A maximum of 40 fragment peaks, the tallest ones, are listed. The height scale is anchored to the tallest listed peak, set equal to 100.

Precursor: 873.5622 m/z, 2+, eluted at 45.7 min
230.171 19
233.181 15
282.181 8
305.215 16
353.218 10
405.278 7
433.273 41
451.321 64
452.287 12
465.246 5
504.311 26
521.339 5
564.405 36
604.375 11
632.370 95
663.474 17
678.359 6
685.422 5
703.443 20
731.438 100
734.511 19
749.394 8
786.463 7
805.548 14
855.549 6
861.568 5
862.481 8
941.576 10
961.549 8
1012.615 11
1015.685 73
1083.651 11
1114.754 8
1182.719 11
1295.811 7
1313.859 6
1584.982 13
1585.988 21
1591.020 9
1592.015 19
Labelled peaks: 282.181: int(PLA); 305.215: whole tag; 353.218: int(PLAA); 405.278: a1; 433.273: b1; 451.321: y1; 452.287: int(PLAAV); 504.311: b2; 564.405: y2; 604.375: a3; 632.370: b3; 663.474: y3; 703.443: a4; 731.438: b4; 734.511: y4; 805.548: y5; 941.576: b6; 1012.615: b7; 1015.685: y7; 1083.651: b8; 1114.754: y8; 1182.719: b9; 1295.811: b10; 1313.859: y10
Putative peptide: [TMTpro]-QAQVPLAAVIK[TMTpro]
ID confidence: 0.99
Molecular formula: C68[13C]14H142N16[15N]4O20; Precursor error: +2.2 ppm; Intensity explained: 80%; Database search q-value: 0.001; Source protein: Protein transport protein Sec24C (SEC24C, P53992); Residues: 390-400; Organism: Homo sapiens; Observed mass: 1745.110 Da

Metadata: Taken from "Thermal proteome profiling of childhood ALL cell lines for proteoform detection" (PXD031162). The origin of the sample is Homo sapiens. Conditions of this sample: material: cells; health: childhood B cell precursor acute lymphoblastic leukemia; extract: soluble protein after heat treatment; fraction: 56. Digestion of the proteins employed trypsin. Fragmentation: HCD; instrument: Q Exactive HF.